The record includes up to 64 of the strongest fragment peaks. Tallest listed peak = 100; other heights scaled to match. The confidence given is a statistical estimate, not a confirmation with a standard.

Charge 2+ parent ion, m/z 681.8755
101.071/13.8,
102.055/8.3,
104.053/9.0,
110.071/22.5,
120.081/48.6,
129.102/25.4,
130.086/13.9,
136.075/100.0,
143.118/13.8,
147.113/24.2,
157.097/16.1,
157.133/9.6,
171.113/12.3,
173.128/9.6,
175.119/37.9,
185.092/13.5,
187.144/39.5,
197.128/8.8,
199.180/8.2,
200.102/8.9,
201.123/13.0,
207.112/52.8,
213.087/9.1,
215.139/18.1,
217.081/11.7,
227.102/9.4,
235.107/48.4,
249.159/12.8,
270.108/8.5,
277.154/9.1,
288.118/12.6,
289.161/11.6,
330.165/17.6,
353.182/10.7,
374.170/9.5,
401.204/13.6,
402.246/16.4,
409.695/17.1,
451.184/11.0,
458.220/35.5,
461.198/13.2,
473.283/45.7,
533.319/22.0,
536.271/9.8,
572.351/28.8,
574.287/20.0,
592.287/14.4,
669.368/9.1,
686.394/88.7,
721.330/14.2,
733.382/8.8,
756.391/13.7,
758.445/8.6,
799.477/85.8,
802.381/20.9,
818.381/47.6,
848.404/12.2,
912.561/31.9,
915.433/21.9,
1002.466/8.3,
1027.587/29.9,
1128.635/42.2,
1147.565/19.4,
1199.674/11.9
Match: YATDLLNVALNR, probability 0.99
Modifications: none | Formula: C60H99N17O19 | Calculated mass: 1361.7303 Da | Error: +4.5 ppm | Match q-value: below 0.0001 | Protein's organism: Mus musculus | Order not fixed by the main ion series: none
Peak labels: {"imm Y": 136.075, "VA-CO internal": 143.118, "VA internal": 171.113, "y1": 175.119, "a2": 207.112, "TD internal": 217.081, "b2": 235.107, "ATD-H2O internal": 270.108, "ATD internal": 288.118, "y2": 289.161, "TDL internal": 330.165, "ATDL internal": 401.204, "y3": 402.246, "b4": 451.184, "y4": 473.283, "y5": 572.351, "y6-NH3": 669.368, "y6": 686.394, "y7": 799.477, "y8": 912.561, "y9": 1027.587, "y10": 1128.635, "y11": 1199.674}

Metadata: Derived from Mus musculus. Conditions of this sample: material: whole brain; genotype: microglia-specific Grb2 knockout (Cx3cr1-Cre Grb2 fl/fl); health: hydrocephalus. The protein sample was treated with trypsin for digestion. Mass spectrometer: Q Exactive Plus. Fragmentation method: HCD.